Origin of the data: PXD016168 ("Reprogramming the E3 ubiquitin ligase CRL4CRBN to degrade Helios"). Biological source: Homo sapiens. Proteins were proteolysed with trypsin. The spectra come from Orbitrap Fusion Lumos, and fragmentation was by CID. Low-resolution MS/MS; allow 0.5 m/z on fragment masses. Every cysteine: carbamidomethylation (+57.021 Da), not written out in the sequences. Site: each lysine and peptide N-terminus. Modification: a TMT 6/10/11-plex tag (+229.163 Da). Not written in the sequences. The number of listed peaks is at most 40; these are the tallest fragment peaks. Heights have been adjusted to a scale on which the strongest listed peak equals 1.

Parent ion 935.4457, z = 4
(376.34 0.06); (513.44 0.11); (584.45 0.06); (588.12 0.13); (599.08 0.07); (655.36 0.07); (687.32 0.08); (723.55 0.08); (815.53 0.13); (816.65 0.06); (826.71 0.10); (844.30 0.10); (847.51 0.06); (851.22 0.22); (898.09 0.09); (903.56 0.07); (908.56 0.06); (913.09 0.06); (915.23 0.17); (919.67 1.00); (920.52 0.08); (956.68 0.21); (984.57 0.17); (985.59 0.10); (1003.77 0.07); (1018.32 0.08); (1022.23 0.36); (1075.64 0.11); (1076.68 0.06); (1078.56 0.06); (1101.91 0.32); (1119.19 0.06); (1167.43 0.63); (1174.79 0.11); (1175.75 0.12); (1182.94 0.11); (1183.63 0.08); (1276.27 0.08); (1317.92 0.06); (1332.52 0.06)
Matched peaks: 376.34 (y1), 513.44 (y2), 584.45 (y3), 599.08 (b8++), 655.36 (y4), 687.32 (b4), 815.53 (y5), 844.30 (b12++), 847.51 (b5), 908.56 (b13-H2O++), 984.57 (b6), 985.59 (b6 iso1), 1003.77 (b15++), 1075.64 (y7), 1076.68 (y7 iso1), 1182.94 (b18++)
Assignment: LQSECHPDTCTQM(ox)TATEQWIFLCAAHK at M+1
Posterior probability: 0.70
Next best: LQSECHPDTCTQ(deam)M(ox)TATEQWIFLCAAHK (0.15); other (0.15)
Source protein: MOB-like protein phocein (MOB4, Q9Y3A3); Protein's organism: Homo sapiens